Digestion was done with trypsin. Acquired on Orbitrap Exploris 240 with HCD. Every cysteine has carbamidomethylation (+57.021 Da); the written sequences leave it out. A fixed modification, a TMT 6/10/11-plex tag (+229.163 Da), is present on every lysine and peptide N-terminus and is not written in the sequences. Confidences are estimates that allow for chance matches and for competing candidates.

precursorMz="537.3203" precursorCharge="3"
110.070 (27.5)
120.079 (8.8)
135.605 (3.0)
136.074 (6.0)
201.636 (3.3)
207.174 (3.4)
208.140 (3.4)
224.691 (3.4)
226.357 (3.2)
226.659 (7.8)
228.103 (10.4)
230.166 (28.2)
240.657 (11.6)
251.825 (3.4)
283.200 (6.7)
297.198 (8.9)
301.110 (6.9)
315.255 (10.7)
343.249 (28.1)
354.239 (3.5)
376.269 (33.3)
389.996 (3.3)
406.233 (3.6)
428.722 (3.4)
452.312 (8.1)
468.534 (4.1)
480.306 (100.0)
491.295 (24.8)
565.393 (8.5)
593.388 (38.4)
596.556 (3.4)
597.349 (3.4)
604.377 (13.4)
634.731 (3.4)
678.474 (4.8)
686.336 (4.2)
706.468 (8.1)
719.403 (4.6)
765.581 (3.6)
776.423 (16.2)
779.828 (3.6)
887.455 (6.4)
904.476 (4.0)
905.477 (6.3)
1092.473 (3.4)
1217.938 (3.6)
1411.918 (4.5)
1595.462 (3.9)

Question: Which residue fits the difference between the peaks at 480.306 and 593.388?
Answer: Difference 113.082, in line with leucine or isoleucine (L/I) (residue mass 113.084).

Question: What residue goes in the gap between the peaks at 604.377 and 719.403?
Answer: The interval measures 115.026 and matches aspartate (D), residue mass 115.027.

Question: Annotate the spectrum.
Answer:
376.269 → y1
491.295 → y2
604.377 → y3
719.403 → y4
776.423 → y5
904.476 → y6
343.249 → b1
480.306 → b2
240.657 → b2^2
593.388 → b3
297.198 → b3^2
706.468 → b4
887.455 → y6-NH3
315.255 → a1
452.312 → a2
565.393 → a3
678.474 → a4
301.110 → QGD internal
110.070 → Imm-H
230.166 → whole tag

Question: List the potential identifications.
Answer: IHLLQGDLDK
Confidence: 99%

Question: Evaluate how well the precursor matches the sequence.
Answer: Taking 537.3274 as the calculated m/z, the error equals -13.3 ppm.

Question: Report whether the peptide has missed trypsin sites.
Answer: No missed sites.

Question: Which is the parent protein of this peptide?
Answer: BBSome complex member BBS4 (Bbs4, Q8C1Z7), residues 177 to 186.

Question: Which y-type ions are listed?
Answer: y1, y2, y3, y4, y5 and y6.